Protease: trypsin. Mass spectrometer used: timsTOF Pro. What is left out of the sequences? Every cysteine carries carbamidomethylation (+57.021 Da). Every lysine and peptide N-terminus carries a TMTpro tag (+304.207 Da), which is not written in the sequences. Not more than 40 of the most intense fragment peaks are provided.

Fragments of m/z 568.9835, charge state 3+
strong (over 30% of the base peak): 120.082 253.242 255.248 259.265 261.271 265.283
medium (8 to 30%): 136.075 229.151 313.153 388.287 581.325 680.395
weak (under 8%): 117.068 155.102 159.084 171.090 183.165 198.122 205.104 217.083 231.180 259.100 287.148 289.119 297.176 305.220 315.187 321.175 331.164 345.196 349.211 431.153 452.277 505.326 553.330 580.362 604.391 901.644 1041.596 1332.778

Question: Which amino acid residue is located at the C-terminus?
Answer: S = serine.

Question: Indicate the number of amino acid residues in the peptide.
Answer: Residues: 9.

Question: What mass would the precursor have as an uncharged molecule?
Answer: M = (m/z − 1.00728) × 3 = 1703.929 Da.

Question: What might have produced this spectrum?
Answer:
* FEVFDKPQS (95%)

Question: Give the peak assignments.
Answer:
- 120.08: Imm-F
- 217.08: y2-NH3
- 313.15: y3-H2O
- 331.16: y3
- 452.28: b1
- 553.33: a2
- 581.33: b2
- 680.40: b3

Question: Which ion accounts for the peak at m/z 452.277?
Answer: m/z 452.277, ion b1, the first residue (F), charge 1+.

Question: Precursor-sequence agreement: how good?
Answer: The error is -5.4 ppm, given a calculated m/z of 568.9866.